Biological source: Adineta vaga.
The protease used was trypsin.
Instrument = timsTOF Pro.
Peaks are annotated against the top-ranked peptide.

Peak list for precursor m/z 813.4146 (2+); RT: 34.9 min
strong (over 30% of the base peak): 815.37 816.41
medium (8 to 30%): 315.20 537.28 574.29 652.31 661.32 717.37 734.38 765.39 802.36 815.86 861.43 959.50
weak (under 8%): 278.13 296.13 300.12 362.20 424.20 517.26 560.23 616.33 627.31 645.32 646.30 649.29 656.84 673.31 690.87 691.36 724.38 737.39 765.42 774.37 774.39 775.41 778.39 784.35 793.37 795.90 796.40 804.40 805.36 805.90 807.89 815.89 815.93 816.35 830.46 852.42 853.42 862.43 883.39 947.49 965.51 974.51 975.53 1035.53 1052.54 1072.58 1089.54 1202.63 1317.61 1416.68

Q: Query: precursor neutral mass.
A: In daltons, 1624.815, from (m/z − 1.00728) × 2.

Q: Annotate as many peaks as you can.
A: y3 +NTK 362.20; y5 +PD 574.29; y6 +S 661.32; y7 +I 774.39; y8 +S 861.43; y9 +I 974.51; y10 +D 1089.54; y11 +L 1202.63; y13²⁺ +HQ 734.38; b3 +ASH 296.13; b4 +Q 424.20; b5 +L 537.28; b6 +D 652.31; b7 +I 765.39; b8 +S 852.42; b9 +I 965.51; b10 +S 1052.54; y12-H2O²⁺ 656.84; b3-H2O 278.13; b9-H2O 947.49; a7 737.39; parent-H2O²⁺ 804.40; internal SPD 300.12

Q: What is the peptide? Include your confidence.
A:
1. ASHQLDISISPDNTK 99%

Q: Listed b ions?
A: b3, b4, b5, b6, b7, b8, b9 and b10.